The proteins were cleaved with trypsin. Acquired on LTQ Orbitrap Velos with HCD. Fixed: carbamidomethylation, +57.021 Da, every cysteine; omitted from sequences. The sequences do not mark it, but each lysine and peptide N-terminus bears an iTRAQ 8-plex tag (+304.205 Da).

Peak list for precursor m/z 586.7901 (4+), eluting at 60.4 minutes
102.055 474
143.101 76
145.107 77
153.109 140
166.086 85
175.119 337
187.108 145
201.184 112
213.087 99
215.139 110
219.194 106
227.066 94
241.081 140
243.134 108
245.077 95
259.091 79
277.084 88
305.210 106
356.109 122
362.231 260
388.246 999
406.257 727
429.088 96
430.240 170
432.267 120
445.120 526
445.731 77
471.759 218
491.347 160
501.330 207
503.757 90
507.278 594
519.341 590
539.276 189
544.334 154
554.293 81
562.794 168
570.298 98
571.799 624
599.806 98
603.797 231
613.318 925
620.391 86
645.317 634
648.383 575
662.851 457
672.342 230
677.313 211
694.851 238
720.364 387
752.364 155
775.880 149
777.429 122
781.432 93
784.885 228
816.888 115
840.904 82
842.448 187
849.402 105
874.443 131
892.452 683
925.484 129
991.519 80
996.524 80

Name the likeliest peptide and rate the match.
{"TLEEDVM(+15.99)EAM(+15.99)GIQETRR": "near certain, 99%"}

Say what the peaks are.
b1: 406.257
b5: 892.452
y11-CH4SO²⁺: 645.317
y10-CH4SO²⁺: 571.799
y9-CH4SO²⁺: 507.278
b2: 519.341
b3: 648.383
imm(E): 102.055
y1: 175.119
y10²⁺: 603.797
y5-NH3: 672.342
y8-CH4SO²⁺: 471.759
y11²⁺: 677.313
b2-H2O: 501.330
y9²⁺: 539.276
y7-NH3: 842.448
y7²⁺: 430.240
a2: 491.347
b5-H2O: 874.443
b4: 777.429
y3: 432.267
tag ion: 305.210
y8²⁺: 503.757
a3: 620.391
b6: 991.519

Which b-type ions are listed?
b1, b2, b3, b4, b5 and b6.

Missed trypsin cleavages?
1 in total, after R16.